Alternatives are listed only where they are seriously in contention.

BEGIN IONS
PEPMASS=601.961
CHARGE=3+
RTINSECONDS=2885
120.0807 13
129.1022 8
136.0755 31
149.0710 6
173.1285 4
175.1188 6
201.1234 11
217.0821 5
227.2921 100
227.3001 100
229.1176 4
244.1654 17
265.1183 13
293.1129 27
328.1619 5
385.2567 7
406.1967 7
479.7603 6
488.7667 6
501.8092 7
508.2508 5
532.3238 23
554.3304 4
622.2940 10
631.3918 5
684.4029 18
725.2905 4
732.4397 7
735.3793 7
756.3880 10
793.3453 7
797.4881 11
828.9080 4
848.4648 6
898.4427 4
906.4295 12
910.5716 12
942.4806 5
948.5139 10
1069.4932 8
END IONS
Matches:
- FSEREGSIYLNDFAR (confidence 0.99)
Modifications: none; Chemical formula: C80H118N22O26; Calculated mass: 1802.8588 Da; Cleavages seen: 7 of 14; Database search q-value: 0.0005; Taxon: Homo sapiens; Residues whose order the peaks leave open: S2-S7, D12-A14
Assignments:
- Imm-Y, 136.0755
- Imm-F, 120.0807
- b8, 906.4295
- y5, 622.2940
- b9, 1069.4932
- b7, 793.3453
- y6, 735.3793
- y1, 175.1188
- y4, 508.2508
- y7, 898.4427
- y14(2+), 828.9080

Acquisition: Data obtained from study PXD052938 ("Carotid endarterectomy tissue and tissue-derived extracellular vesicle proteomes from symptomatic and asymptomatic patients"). Taxon: Homo sapiens. Proteins were cut into peptides with trypsin. Instrument used: Orbitrap Exploris 480. Fragmentation used: HCD.